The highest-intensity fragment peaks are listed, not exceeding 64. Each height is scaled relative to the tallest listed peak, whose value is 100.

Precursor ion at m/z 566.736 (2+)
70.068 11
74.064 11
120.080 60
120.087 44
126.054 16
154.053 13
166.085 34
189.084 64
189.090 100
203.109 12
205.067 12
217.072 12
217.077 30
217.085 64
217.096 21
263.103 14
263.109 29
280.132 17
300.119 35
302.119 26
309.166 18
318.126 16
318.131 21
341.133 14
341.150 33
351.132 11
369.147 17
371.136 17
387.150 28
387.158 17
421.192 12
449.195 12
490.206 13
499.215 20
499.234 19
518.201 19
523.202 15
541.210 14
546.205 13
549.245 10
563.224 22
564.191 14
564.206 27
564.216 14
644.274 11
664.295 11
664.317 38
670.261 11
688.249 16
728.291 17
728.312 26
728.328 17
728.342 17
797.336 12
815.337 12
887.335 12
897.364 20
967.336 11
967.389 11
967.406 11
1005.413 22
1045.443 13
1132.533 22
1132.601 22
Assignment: SETSPGM[Oxidation]FNF (prob. 95%); SETSP[Oxidation]GMFNF (prob. 5%)
These differ only in where the modification sits.
Monoisotopic mass: 1131.4543 Da; Matched intensity: 39%; Backbone bonds with an ion: 6 of 9; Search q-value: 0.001; Taxon: Homo sapiens; Stretches of unproven order: P5-F8
Annotated peaks (best match): [(70.068, "imm P"), (120.080, "imm F"), (166.085, "y1"), (189.084, "a2"), (217.085, "b2"), (263.103, "y2-NH3"), (280.132, "y2"), (300.119, "b3-H2O"), (302.119, "internal PGM[Oxidation]"), (318.131, "b3"), (387.150, "b4-H2O"), (449.195, "internal PGM[Oxidation]F"), (563.224, "internal PGM[Oxidation]FN"), (664.317, "y6-CH4SO"), (688.249, "b7-H2O"), (728.312, "y6"), (797.336, "y7-H2O"), (815.337, "y7"), (967.389, "b9"), (1045.443, "y9")]

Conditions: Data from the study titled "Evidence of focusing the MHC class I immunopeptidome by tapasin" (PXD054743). This one is from Homo sapiens. Experimental condition: strain: LCL 721.220; material: B-lymphoblast cell line; genotype: HLA-B*44:05 W147A mutant with tapasin; extract: MHC class I immunoaffinity purified peptides, acid eluted; fraction: 4. Protease: none. Measurements were performed with TripleTOF 5600 as the instrument.